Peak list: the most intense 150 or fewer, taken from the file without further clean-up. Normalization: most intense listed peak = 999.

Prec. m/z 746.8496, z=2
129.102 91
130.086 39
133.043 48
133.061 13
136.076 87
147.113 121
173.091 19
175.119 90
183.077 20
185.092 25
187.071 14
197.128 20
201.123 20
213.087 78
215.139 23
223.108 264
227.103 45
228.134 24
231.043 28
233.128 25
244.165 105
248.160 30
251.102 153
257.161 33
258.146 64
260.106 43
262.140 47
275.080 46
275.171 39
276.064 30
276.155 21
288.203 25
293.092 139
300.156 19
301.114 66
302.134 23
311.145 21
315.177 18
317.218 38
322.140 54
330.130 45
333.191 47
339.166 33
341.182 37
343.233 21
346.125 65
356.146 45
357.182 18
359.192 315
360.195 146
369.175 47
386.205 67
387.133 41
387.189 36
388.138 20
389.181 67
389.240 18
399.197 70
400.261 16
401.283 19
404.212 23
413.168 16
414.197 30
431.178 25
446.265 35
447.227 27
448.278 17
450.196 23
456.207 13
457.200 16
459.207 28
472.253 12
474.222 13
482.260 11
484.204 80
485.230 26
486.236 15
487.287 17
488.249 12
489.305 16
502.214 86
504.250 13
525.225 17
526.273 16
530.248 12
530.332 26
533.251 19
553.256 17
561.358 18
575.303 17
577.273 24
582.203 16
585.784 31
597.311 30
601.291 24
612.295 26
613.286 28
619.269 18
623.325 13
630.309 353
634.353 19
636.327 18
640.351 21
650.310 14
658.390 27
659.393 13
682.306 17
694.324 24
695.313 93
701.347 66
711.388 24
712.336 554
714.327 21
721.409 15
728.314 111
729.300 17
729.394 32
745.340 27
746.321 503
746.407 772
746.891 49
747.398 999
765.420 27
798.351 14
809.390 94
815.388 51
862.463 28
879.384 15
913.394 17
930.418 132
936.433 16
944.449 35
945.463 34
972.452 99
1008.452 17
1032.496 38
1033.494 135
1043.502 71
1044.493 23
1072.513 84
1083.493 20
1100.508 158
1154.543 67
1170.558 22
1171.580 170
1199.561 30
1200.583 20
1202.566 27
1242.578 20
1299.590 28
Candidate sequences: {"SYAQIDNAPEEQK": "99%"}
Calculated mass: 1491.6842 Da
Precursor error: +0.3 ppm
Bonds covered: 11 of 12
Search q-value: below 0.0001
Protein: Elongation factor Tu (g.24244, A0A1B6F459)
Protein positions: 102-114
Measured neutral mass: 1491.685 Da
Residues whose order the peaks leave open: S1-Y2
Annotation: 129.102 = y1-H2O | 130.086 = y1-NH3 | 136.076 = imm(Y) | 147.113 = y1 | 223.108 = a2 | 251.102 = b2 | 257.161 = y2-H2O | 258.146 = y2-NH3 | 275.171 = y2 | 301.114 = internal DNA | 322.140 = b3 | 356.146 = internal PEE | 386.205 = y3-H2O | 387.189 = y3-NH3 | 399.197 = y7-H2O++ | 404.212 = y3 | 414.197 = internal IDNA | 450.196 = b4 | 457.200 = y8-NH3++ | 484.204 = internal PEEQ | 533.251 = y4 | 577.273 = y10-H2O++ | 612.295 = y5-H2O | 613.286 = y5-NH3 | 630.309 = y5 | 694.324 = y12-H2O++ | 701.347 = y6 | 815.388 = y7 | 913.394 = y8-NH3 | 930.418 = y8 | 1043.502 = y9 | 1154.543 = y10-NH3

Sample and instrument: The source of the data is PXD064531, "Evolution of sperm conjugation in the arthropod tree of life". The sample: organism: Cuerna striata; material: spermatostyles (pooled from several males); extract: SDS-PAGE gel slice, in-gel tryptic digest; fraction: gel slice 3. Peptides were produced with trypsin as the protease. The spectra were recorded on Orbitrap Fusion Lumos.